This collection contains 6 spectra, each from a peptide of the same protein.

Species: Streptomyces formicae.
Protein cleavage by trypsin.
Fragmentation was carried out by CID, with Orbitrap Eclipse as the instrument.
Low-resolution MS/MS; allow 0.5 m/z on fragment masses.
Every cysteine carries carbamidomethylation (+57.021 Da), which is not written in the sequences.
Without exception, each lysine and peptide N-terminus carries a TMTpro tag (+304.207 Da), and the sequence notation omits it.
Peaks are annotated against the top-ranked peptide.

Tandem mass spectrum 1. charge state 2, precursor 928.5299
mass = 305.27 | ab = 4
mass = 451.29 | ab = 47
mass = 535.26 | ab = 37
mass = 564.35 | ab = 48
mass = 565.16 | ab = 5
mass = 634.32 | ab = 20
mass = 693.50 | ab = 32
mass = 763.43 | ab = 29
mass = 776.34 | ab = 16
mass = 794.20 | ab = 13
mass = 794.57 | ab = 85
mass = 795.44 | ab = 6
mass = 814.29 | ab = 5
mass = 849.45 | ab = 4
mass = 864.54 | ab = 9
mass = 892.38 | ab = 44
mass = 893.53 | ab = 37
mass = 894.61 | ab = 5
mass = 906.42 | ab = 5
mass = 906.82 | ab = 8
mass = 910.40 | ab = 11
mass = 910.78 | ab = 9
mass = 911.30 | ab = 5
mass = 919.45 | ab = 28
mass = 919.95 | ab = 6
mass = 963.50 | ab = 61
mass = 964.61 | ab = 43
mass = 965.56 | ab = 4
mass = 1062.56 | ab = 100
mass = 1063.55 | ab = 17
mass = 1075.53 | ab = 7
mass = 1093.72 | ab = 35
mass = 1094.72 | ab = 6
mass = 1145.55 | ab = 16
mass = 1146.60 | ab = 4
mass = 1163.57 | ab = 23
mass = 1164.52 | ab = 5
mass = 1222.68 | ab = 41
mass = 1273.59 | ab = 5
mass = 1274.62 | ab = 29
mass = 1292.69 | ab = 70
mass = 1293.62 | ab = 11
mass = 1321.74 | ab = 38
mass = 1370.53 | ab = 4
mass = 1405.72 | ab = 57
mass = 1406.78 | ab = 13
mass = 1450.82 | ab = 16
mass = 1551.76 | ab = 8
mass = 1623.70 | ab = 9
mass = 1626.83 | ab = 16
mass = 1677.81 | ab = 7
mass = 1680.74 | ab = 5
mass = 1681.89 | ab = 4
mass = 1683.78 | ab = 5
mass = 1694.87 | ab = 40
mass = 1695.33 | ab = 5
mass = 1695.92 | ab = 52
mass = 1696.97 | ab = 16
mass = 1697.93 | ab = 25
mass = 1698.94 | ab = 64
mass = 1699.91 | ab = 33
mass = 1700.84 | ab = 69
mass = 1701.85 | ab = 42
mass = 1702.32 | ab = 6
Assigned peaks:
mz,ion
451.29,y1 +K
564.35,y2 +L
693.50,y3 +E
794.57,y4 +T
893.53,y5 +V
964.61,y6 +A
1093.72,y7 +E
1222.68,y8 +E
1321.74,y9 +V
1450.82,y10 +E
535.26,b2 +TE
634.32,b3 +V
763.43,b4 +E
892.38,b5 +E
963.50,b6 +A
1062.56,b7 +V
1163.57,b8 +T
1292.69,b9 +E
1405.72,b10 +L
1075.53,y7-H2O
1145.55,b8-H2O
1274.62,b9-H2O
864.54,a5
919.45,parent-H2O 2+
565.16,y2 13C
795.44,y4 13C
894.61,y5 13C
965.56,y6 13C
1063.55,b7 13C
1094.72,y7 13C
1164.52,b8 13C
1293.62,b9 13C
1406.78,b10 13C
Peptide call: TEVEEAVTELK [very strong]

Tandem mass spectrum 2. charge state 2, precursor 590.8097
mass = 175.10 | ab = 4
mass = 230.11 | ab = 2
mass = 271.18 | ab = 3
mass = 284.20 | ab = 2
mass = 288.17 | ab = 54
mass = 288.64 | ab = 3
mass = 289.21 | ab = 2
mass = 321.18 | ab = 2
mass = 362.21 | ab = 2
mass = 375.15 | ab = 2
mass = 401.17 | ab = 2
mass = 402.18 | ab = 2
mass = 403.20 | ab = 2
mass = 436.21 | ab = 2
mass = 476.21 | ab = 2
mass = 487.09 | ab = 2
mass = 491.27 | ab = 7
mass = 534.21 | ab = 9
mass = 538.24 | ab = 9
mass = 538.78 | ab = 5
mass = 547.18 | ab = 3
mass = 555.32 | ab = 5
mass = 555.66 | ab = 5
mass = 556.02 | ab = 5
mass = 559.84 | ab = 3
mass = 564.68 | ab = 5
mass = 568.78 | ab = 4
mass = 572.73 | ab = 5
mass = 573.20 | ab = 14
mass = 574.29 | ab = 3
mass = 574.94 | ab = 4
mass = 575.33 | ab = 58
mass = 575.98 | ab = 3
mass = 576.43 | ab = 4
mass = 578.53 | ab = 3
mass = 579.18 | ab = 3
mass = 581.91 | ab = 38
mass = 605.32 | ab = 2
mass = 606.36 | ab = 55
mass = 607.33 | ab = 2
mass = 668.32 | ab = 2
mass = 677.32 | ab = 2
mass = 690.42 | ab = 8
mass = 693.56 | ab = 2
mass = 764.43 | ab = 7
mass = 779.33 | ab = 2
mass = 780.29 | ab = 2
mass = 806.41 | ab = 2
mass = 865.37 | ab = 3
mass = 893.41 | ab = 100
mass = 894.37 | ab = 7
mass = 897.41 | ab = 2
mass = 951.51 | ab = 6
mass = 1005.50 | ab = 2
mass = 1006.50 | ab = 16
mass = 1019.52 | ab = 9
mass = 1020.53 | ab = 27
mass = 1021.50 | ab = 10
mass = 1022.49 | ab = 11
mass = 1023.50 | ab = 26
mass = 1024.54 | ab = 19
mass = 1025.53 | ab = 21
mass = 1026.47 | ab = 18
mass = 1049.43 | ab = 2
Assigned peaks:
mz,ion
175.10,y1 +R
288.17,y2 +I
575.33,y5 +SAE
690.42,y6 +D
362.21,b1 +G
491.27,b2 +E
606.36,b3 +D
764.43,b5 +SA
893.41,b6 +E
1006.50,b7 +I
271.18,y2-NH3
581.91,parent-H2O 2+
607.33,b3 13C
894.37,b6 13C
Peptide call: GEDSAEIR [very strong]

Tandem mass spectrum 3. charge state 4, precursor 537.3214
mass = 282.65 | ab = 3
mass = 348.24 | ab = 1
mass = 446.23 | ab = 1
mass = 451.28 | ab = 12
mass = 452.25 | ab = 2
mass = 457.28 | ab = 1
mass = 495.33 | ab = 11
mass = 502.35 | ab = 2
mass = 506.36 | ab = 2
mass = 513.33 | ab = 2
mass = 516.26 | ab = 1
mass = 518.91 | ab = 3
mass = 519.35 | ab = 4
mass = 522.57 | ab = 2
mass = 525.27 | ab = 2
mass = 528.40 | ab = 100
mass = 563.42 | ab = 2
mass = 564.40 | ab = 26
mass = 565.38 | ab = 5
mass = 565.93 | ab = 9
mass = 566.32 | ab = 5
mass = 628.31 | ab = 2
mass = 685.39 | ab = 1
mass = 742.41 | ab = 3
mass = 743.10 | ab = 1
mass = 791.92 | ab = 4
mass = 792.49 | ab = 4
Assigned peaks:
mz,ion
451.28,y1 +K
564.40,y2 +I
282.65,y2 2+
506.36,b3 2+ +CKN
628.31,b5 2+ +PF
742.41,b7 2+ +NN
791.92,b8 2+ +V
528.40,b8 3+
452.25,y1 13C
565.38,y2 13C
Peptide call: CKNPFNNVIK [very strong]

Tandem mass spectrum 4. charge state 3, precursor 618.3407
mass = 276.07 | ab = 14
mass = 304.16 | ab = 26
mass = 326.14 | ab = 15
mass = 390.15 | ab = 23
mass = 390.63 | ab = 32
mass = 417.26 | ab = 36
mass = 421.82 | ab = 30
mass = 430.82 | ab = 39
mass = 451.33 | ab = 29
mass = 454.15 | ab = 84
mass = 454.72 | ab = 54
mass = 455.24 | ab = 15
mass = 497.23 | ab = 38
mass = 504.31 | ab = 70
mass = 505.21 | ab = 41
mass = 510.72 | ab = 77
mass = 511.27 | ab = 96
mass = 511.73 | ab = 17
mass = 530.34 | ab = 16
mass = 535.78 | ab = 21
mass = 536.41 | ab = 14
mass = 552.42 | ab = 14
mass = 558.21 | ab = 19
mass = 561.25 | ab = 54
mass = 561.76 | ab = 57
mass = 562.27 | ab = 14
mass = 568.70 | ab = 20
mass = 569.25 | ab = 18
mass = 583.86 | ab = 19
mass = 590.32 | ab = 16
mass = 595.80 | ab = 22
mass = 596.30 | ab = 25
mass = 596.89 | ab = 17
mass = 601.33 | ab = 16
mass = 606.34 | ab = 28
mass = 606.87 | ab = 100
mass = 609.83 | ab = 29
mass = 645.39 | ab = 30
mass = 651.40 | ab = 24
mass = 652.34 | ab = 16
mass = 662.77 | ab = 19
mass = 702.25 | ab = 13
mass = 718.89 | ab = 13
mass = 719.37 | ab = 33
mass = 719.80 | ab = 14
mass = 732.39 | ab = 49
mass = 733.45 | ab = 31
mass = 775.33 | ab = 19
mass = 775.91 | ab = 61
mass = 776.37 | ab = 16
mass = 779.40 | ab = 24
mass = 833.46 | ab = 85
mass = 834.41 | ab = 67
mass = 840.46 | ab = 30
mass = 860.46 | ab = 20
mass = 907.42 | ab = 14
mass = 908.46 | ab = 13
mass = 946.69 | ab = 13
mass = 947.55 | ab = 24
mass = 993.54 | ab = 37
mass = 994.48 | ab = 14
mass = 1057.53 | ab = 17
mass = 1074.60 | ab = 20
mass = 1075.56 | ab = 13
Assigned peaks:
mz,ion
304.16,y2 +ER
417.26,y3 +L
530.34,y4 +L
645.39,y5 +D
732.39,y6 +S
833.46,y7 +T
1074.60,y9 +QL
504.31,b2 +AQ
651.40,b3 +F
779.40,b4 +Q
907.42,b5 +Q
511.27,b6 2+ +L
561.76,b7 2+ +T
719.37,b10 2+ +SDL
775.91,b11 2+ +L
1057.53,y9-NH3
552.42,b7-H2O 2+
595.80,b8-H2O 2+
1075.56,y9 13C
Peptide call: AQFQQLTSDLLER [very strong]

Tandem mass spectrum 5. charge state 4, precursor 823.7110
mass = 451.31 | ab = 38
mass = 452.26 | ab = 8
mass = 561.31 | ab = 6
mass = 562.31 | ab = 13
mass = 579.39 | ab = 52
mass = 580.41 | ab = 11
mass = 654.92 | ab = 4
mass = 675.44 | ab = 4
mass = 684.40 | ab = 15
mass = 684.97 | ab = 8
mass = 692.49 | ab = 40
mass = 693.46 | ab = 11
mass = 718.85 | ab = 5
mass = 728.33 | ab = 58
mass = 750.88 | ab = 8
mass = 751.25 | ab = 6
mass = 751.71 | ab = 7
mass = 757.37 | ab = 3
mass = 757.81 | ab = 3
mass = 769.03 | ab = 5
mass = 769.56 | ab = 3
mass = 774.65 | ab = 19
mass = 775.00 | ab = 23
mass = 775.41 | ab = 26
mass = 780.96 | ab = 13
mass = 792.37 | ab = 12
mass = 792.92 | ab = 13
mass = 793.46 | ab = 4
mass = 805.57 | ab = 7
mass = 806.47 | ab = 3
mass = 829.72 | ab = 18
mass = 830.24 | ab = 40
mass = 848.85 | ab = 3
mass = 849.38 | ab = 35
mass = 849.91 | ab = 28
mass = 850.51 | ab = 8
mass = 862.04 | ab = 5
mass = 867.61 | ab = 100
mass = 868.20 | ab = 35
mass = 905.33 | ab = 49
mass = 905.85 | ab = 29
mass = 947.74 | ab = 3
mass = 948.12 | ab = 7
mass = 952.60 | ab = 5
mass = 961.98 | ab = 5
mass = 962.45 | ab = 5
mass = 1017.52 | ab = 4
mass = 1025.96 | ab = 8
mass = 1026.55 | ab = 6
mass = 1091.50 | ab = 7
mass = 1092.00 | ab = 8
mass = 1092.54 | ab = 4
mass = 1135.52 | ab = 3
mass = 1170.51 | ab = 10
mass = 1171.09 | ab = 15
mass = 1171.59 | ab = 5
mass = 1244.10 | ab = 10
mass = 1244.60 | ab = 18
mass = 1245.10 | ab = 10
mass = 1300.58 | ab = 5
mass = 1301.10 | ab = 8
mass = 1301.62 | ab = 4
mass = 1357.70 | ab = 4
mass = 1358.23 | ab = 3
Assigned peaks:
mz,ion
451.31,y1 +K
579.39,y2 +Q
692.49,y3 +L
805.57,y4 +I
952.60,y5 +F
654.92,b6 2+
792.92,b8 2+ +QF
849.38,b9 2+ +N
961.98,b11 2+ +PQ
1025.96,b12 2+ +Q
1092.00,b13 2+ +M
1171.09,b15 2+ +SA
1244.60,b16 2+ +F
561.31,y2-H2O
562.31,y2-NH3
675.44,y3-NH3
452.26,y1 13C
580.41,y2 13C
693.46,y3 13C
806.47,y4 13C
Peptide call: IDLDDKQFNPQQMSAFILQK [very strong]

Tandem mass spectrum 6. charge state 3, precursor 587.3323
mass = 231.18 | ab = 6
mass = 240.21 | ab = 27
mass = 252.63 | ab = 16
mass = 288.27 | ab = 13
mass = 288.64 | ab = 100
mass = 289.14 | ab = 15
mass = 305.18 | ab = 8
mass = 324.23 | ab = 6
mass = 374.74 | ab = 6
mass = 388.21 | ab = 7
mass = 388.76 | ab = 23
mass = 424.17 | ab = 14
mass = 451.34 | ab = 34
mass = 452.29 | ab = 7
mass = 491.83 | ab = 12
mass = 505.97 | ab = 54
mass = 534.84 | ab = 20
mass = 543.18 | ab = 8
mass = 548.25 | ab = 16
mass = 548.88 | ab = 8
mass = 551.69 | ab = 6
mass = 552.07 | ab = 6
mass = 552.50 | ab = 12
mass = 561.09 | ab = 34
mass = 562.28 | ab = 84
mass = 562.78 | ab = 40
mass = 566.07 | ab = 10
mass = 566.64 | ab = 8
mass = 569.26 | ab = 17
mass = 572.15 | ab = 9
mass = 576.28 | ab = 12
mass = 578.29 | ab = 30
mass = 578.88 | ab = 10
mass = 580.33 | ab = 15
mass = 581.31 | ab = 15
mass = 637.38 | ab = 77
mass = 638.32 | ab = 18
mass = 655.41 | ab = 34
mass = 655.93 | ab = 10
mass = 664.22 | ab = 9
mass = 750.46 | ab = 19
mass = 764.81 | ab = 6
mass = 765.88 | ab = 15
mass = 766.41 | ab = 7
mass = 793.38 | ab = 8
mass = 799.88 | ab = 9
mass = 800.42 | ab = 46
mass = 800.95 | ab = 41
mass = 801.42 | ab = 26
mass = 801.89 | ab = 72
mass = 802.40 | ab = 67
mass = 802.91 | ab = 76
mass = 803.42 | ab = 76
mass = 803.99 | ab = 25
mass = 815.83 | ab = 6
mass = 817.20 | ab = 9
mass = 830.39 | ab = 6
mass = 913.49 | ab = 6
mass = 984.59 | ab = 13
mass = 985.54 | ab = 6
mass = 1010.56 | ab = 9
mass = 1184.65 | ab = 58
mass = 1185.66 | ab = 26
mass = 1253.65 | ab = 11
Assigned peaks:
mz,ion
451.34,y1 +K
580.33,y2 +E
637.38,y3 +G
750.46,y4 +L
913.49,y5 +Y
984.59,y6 +A
1184.65,y8 +AE
231.18,b1 2+ +R
576.28,b2 +D
288.64,b2 2+
324.23,b3 2+ +A
388.76,b4 2+ +E
424.17,b5 2+ +A
1010.56,b6 +Y
505.97,b6 2+
562.28,b7 2+ +L
655.41,b9 2+ +GE
830.39,b5-NH3
548.25,a2 or y7-H2O 2+
452.29,y1 13C
638.32,y3 13C
985.54,y6 13C
1185.66,y8 13C
Peptide call: RDAEAYLGEK [very strong]

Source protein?
Chaperone protein DnaK (dnaK, A0A291QBS4).

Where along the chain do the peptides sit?
IDLDDKQFNPQQMSAFILQK (79-98), RDAEAYLGEK (101-110), AQFQQLTSDLLER (273-285), CKNPFNNVIK (286-295), TEVEEAVTELK (534-544), GEDSAEIR (549-556).

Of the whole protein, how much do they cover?
The covered part amounts to 72 of 624 residues (12%).